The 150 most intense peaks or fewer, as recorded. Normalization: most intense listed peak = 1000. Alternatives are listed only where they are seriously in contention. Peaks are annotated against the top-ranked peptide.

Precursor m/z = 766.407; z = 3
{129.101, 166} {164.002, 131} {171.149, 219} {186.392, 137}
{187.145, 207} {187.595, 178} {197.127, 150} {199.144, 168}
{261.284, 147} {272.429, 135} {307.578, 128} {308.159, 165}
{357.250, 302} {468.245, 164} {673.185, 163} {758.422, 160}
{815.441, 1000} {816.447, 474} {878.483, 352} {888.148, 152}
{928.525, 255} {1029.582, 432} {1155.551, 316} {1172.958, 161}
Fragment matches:
m/z 815.441: y7
m/z 816.447: y7+i
m/z 1029.582: y9
m/z 1155.551: b12
m/z 357.250: y3
m/z 928.525: y8
m/z 129.101: a2
m/z 468.245: b5-H2O
m/z 758.422: y6
Top candidate: VGDTIVSGPEAEITIGNC[Propionamide]LPLK (40%)
Measured neutral mass: 2296.199 Da

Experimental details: The analysed material came from Eubacterium maltosivorans. Recorded for this sample: material: cells; medium: basal medium with 2.5 g/L peptone and 2.5 g/L yeast extract; treatment: carnitine; dose: 20 mM; time: late exponential phase. The sample was digested using trypsin. Acquisition details: instrument Orbitrap Exploris 480, fragmentation HCD.